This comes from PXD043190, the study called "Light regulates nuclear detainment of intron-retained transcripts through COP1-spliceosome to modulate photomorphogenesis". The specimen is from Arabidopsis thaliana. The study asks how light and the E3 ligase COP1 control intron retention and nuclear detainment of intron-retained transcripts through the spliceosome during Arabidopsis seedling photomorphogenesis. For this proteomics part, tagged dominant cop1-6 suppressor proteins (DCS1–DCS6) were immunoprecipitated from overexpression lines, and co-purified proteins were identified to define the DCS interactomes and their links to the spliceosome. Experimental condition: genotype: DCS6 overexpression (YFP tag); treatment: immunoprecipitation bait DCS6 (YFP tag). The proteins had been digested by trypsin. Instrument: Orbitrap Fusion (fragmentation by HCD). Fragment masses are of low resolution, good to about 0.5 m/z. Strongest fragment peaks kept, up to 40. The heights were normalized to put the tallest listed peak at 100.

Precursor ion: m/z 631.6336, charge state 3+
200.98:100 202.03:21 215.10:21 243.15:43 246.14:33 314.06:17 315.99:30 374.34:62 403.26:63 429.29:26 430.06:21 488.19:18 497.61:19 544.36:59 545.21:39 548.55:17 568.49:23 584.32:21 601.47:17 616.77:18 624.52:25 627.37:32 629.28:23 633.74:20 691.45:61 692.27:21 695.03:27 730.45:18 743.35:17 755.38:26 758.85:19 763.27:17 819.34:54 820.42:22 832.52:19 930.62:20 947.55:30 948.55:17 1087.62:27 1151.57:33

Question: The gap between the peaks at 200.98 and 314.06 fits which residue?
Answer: Between the peaks lies a gap of 113.08, matching leucine or isoleucine (L/I), for which the residue mass is 113.08.

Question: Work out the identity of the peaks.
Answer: 200.98 b2; 374.34 y3; 691.45 y6; 544.36 y5; 819.34 y7; 1151.57 y10; 246.14 y2; 947.55 y8; 695.03 b13-H2O^2; 629.28 b6; 820.42 y7 isotope; 692.27 y6 isotope; 314.06 b3; 948.55 y8 isotope

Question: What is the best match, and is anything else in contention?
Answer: AEIEGEIGM(+15.99)QQM(+15.99)GLQAR, almost certain, 99%